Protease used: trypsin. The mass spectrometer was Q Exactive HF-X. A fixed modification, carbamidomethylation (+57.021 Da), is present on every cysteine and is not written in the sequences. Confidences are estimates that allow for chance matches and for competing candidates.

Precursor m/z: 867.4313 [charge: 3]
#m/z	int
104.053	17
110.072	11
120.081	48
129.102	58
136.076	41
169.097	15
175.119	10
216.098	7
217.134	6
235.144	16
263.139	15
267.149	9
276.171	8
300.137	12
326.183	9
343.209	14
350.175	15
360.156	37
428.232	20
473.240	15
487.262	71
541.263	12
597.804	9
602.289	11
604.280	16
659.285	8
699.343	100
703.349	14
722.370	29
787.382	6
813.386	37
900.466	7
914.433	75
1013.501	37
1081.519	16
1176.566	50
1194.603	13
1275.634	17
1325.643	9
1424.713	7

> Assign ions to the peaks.
175.119: y1 +R; 343.209: y3 +PA; 487.262: y5 +GS; 602.289: y6 +D; 699.343: y7 +P; 350.175: y7++; 813.386: y8 +N; 914.433: y9 +T; 1013.501: y10 +V; 1176.566: y11 +Y; 1275.634: y12 +V; 722.370: b6; 1081.519: b9 +PFD; 541.263: b9++; 1194.603: b10 +L; 597.804: b10++; 1325.643: b11 +M; 1424.713: b12 +V; 326.183: y3-NH3; 267.149: a2; 169.097: int. PA; 216.098: int. TN; 235.144: int. VY-CO; 263.139: int. VY; 276.171: int. FK; 300.137: int. PAM; 360.156: int. PFD; 428.232: int. KPAM; 473.240: int. PFDL; 604.280: int. PFDLM; 659.285: int. PAMPFD; 703.349: int. PFDLMV; 104.053: M immonium; 120.081: F immonium; 136.076: Y immonium

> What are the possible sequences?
{"FFKPAMPFDLMVYVTNPDGSPAR": "99%"}

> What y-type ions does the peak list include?
y1, y3, y5, y6, y7, y8, y9, y10, y11 and y12.